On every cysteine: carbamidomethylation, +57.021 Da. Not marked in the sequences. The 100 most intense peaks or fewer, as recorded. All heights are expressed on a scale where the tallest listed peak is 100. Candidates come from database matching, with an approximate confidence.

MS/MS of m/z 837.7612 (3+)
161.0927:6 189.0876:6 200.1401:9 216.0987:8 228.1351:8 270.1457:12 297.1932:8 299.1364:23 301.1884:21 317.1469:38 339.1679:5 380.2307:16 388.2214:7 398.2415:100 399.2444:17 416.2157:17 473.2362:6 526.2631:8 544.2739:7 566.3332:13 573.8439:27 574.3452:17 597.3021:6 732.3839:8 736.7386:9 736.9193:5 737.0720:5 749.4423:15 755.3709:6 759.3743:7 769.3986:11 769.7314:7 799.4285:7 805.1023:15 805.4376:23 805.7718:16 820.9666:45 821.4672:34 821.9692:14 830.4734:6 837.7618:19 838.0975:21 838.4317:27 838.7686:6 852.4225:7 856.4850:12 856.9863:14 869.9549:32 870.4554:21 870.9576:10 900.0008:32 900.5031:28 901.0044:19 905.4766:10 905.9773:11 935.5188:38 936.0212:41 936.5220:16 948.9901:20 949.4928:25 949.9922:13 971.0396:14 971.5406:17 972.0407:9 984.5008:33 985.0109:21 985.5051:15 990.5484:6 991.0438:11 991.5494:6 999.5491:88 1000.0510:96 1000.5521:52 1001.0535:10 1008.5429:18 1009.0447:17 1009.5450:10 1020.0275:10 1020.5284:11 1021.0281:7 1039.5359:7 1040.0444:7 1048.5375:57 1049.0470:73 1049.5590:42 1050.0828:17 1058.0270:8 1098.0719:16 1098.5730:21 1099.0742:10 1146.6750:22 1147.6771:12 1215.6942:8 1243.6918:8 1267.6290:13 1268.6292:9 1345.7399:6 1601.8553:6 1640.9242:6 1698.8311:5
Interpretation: TSQVGAASAPAKES(+79.97)PRKGAAPAPPGK, near certain, 99%
Modifications: phosphorylation on S14
Theoretical neutral mass: 2510.2643 Da
Backbone bonds with an ion: 12 of 25
Neutral mass: 2510.262 Da
Annotation: 398.2415 y(4), 1000.0510 y(22)-H3PO4++ iso1, 999.5491 y(22)-H3PO4++, 1049.0470 y(22)++ iso1, 1048.5375 y(22)++, 1000.5521 y(22)-H3PO4++ iso2, 820.9666 y(17)-H3PO4++, 1049.5590 y(22)++ iso2, 936.0212 y(20)-H3PO4++ iso1, 317.1469 b(3), 935.5188 y(20)-H3PO4++, 821.4672 y(17)-H3PO4++ iso1, 984.5008 y(20)++, 900.0008 y(19)-H3PO4++, 869.9549 y(17)++, 900.5031 y(19)-H3PO4++ iso1, 573.8439 y(12)++, 838.4317 p+++ iso2, 949.4928 y(19)++ iso1, 299.1364 b(3)-H2O, 805.4376 p-H3PO4+++ iso1, 1146.6750 y(12), 838.0975 p+++ iso1, 985.0109 y(20)++ iso1, 301.1884 y(3), 870.4554 y(17)++ iso1, 1098.5730 y(23)++ iso1, 948.9901 y(19)++, 837.7618 p+++, 901.0044 y(19)-H3PO4++ iso2, 1008.5429 b(22)-H3PO4++, 399.2444 y(4) iso1, 574.3452 y(12)++ iso1, 416.2157 b(4), 971.5406 y(21)-H3PO4++ iso1, 1009.0447 b(22)-H3PO4++ iso1, 936.5220 y(20)-H3PO4++ iso2, 1098.0719 y(23)++, 805.7718 p-H3PO4+++ iso2, 380.2307 y(4)-H2O, 805.1023 p-H3PO4+++, 985.5051 y(20)++ iso2, 971.0396 y(21)-H3PO4++, 856.9863 y(18)-H3PO4++ iso1, 821.9692 y(17)-H3PO4++ iso2, 1267.6290 b(14)-H3PO4, 949.9922 y(19)++ iso2, 566.3332 y(6), 1147.6771 y(12) iso1, 856.4850 y(18)-H3PO4++, 905.9773 y(18)++ iso1, 1020.5284 y(21)++ iso1, 905.4766 y(18)++, 1009.5450 b(22)-H3PO4++ iso2, 1020.0275 y(21)++, 870.9576 y(17)++ iso2, 1001.0535 y(22)-H3PO4++ iso3, 1099.0742 y(23)++ iso2, 200.1401 int(AK), 1268.6292 b(14)-H3PO4 iso1, 972.0407 y(21)-H3PO4++ iso2, 228.1351 int(QV), 732.3839 y(23)+++, 297.1932 int(PAK), 216.0987 int(SQ), 1215.6942 y(13)-H3PO4, 526.2631 b(6)-H2O, 1021.0281 y(21)++ iso2, 388.2214 a(4), 1039.5359 y(22)-H2O++, 1040.0444 y(22)-H2O++ iso1, 544.2739 b(6), 852.4225 b(10)-H2O, 597.3021 b(7)-H2O, 755.3709 b(9)-H2O, 161.0927 a(2), 189.0876 b(2), 473.2362 b(5), 838.7686 p+++ iso3, 1640.9242 y(17)-H3PO4, 736.9193 y(15)-H3PO4++

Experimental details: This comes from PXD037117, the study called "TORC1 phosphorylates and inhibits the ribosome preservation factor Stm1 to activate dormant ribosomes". Species listed for the study: Saccharomyces cerevisiae and Homo sapiens. Experimental condition: extract: phosphopeptides (Fe(III)-IMAC enrichment). MS used: Orbitrap Fusion Lumos.